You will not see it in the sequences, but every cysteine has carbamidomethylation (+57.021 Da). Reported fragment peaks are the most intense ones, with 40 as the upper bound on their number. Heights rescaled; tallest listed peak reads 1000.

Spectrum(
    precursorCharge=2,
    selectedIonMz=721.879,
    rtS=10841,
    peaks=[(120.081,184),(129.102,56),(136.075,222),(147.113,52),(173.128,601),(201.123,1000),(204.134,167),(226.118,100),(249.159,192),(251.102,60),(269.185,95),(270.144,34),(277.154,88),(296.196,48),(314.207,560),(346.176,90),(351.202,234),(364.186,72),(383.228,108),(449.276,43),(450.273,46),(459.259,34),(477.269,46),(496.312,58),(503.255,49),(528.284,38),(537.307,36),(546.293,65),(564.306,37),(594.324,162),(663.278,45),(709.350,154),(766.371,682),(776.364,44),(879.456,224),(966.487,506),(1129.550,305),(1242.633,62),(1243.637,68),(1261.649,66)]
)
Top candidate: SLLYSIGN(+0.98)GSVFGK - 0.99
Mods: deamidation on N8
Explained intensity: 91%
Source protein: Malate dehydrogenase, cytoplasmic (MDH1, P40925)
Measured neutral mass: 1441.743 Da
Order not shown by the fragments: S1-L2
Annotation:
- 147.113: y1
- 204.134: y2
- 351.202: y3
- 450.273: y4
- 537.307: y5
- 594.324: y6
- 709.350: y7
- 766.371: y8
- 879.456: y9
- 966.487: y10
- 1129.550: y11
- 1242.633: y12
- 201.123: b2
- 314.207: b3
- 477.269: b4
- 564.306: b5
- 129.102: y1-H2O
- 346.176: y7-H2O++
- 296.196: b3-H2O
- 459.259: b4-H2O
- 546.293: b5-H2O
- 173.128: a2
- 449.276: a4
- 249.159: int LY-CO
- 251.102: int YS
- 277.154: int LY
- 364.186: int LYS
- 120.081: imm. F
- 136.075: imm. Y
- 1243.637: y12 isotope

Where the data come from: Species of origin: Homo sapiens. Tandem mass spectra were obtained by HCD.